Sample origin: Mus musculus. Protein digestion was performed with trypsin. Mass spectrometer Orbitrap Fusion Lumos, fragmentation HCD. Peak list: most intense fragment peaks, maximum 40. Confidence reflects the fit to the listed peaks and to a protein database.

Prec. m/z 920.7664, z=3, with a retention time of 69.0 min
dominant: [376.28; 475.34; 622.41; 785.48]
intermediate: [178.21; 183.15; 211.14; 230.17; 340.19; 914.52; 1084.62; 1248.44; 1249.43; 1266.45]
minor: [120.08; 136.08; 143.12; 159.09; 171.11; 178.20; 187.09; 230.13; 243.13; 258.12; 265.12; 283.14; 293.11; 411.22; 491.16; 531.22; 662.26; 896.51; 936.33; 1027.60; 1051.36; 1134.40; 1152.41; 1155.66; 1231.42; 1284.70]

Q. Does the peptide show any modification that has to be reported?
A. Yes. On the peptide: carbamidomethylation on C8 and a TMT 6/10/11-plex tag on K22.

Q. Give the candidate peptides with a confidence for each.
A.
1. AWGSEMNC[Carbamidomethyl]DTNPLEAGLEYFVK[TMT6plex] (near certain)

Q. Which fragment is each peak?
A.
mz,ion
120.08,F immonium
136.08,Y immonium
143.12,internal GL-CO
159.09,W immonium
171.11,internal GL
183.15,internal PL-CO
211.14,internal PL
230.13,a(2)
230.17,cleaved tag
243.13,internal LE
258.12,b(2)
265.12,internal EY-CO
293.11,internal EY
340.19,internal PLE
376.28,y(1)
411.22,internal PLEA
475.34,y(2)
491.16,internal NC[Carbamidomethyl]DT
531.22,b(5)
622.41,y(3)
662.26,b(6)
785.48,y(4)
896.51,y(5)-H2O
914.52,y(5)
936.33,b(8)
1027.60,y(6)
1051.36,b(9)
1084.62,y(7)
1134.40,b(10)-H2O
1152.41,b(10)
1155.66,y(8)
1248.44,b(11)-H2O
1249.43,b(11)-NH3
1266.45,b(11)
1284.70,y(9)

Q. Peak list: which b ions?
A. b2, b5, b6, b8, b9, b10 and b11.